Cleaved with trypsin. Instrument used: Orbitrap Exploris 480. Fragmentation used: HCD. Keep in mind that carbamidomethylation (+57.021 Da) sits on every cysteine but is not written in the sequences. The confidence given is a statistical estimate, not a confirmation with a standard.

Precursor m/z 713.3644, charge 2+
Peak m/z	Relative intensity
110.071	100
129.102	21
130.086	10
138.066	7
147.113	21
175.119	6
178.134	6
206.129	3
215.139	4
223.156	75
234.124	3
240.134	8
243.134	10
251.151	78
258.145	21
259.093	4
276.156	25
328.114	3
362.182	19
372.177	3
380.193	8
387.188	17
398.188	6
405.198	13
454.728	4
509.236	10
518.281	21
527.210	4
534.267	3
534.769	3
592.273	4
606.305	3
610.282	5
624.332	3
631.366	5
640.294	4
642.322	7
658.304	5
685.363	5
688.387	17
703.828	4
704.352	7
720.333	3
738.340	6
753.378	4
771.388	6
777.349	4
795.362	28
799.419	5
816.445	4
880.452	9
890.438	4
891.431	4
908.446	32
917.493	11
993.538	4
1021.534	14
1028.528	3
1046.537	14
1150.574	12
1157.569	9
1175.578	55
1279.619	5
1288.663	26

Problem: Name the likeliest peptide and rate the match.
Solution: HLEETQGLLEEK, confident

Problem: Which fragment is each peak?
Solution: imm(H) 110.071; y1-H2O 129.102; y1-NH3 130.086; y1 147.113; internal-LE-CO 215.139; a2 223.156; internal-LE 243.134; b2 251.151; y2-H2O 258.145; internal-EE 259.093; y2 276.156; b3-H2O 362.182; internal-LEE 372.177; b3 380.193; y3-H2O 387.188; b7++ 398.188; y3 405.198; b8++ 454.728; b4 509.236; y4 518.281; b5-H2O 592.273; b5 610.282; y5 631.366; y6 688.387; b6-H2O 720.333; b6 738.340; b7-H2O 777.349; b7 795.362; y7-NH3 799.419; y7 816.445; a8 880.452; b8-H2O 890.438; b8 908.446; y8 917.493; a9 993.538; b9 1021.534; y9-H2O 1028.528; y9 1046.537; b10 1150.574; y10-H2O 1157.569; y10 1175.578; b11 1279.619; y11 1288.663